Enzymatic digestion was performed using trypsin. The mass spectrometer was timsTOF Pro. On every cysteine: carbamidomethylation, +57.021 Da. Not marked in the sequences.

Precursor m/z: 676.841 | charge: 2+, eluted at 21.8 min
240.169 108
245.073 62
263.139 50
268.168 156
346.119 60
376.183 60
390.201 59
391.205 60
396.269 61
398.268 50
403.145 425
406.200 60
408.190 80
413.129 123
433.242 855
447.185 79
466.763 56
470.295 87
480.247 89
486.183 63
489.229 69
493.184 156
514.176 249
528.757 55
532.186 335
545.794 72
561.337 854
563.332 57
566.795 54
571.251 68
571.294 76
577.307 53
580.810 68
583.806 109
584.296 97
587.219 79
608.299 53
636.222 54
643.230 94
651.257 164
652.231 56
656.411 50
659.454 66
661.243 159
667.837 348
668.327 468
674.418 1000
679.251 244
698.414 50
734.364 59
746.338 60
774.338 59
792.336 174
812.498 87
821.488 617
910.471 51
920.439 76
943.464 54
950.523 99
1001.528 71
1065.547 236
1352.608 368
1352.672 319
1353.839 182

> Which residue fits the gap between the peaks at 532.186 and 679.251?
The residue mass of phenylalanine (F) is 147.068, which matches the gap of 147.065.

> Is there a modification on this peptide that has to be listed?
No.

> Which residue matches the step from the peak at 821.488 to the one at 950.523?
A gap of 129.035 fits glutamate (E), residue mass 129.043.

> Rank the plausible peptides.
GETDEFLKPGIF
Match probability: 99%
Runners-up: none

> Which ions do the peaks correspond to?
* 674.418 = y(6)+
* 433.242 = y(4)+
* 561.337 = y(5)+
* 821.488 = y(7)+
* 668.327 = precursor-NH3++
* 403.145 = b(4)+
* 667.837 = precursor-H2O++
* 532.186 = b(5)+
* 1352.672 = precursor+
* 514.176 = b(5)-H2O+
* 679.251 = b(6)+
* 1065.547 = y(9)+
* 792.336 = b(7)+
* 651.257 = a(6)+
* 661.243 = b(6)-H2O+
* 583.806 = y(10)++
* 950.523 = y(8)+
* 920.439 = b(8)+
* 390.201 = internal EFL
* 466.763 = y(8)-H2O++
* 528.757 = b(10)-H2O++

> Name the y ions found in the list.
y4, y5, y6, y7, y8, y9 and y10.

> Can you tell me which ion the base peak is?
The m/z 674.418 peak is y(6)+, meaning the last 6 residues (LKPGIF), charge 1+.

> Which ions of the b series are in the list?
b4, b5, b6, b7 and b8.

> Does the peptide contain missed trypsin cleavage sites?
None present.